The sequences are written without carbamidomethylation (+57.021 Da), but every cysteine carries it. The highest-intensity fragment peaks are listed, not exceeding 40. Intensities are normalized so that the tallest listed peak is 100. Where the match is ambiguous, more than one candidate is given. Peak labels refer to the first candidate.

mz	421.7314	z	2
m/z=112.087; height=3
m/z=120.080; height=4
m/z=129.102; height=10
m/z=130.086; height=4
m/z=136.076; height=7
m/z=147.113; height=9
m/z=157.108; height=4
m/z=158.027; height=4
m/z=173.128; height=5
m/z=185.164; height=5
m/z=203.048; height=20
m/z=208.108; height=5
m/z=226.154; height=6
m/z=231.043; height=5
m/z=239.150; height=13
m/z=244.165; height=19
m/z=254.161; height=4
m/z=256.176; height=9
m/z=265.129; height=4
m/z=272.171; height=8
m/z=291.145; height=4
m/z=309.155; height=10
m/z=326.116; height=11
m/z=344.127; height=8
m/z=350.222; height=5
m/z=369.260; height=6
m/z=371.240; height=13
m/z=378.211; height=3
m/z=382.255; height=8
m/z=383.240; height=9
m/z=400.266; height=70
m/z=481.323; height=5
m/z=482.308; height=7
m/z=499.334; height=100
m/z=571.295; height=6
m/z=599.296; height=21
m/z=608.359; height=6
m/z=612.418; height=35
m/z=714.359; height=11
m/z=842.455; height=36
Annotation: {"y(1)": 147.11, "y(2)": 244.17, "y(5) 2+": 309.16, "y(6)": 714.36, "b(2)": 226.15, "b(5)": 599.30, "y(1)-H2O": 129.10, "y(1)-NH3": 130.09, "b(5)-H2O 2+": 291.15, "p": 842.46}
Assignment: KPQNMPK - fairly confident, 90%
Calculated mass: 841.4480 Da
Precursor error: +0.3 ppm
Observed mass: 841.448 Da

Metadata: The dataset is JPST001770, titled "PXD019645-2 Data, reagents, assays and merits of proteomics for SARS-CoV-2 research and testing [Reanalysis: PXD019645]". Digestion enzyme: trypsin. Source instrument: Orbitrap Fusion Lumos.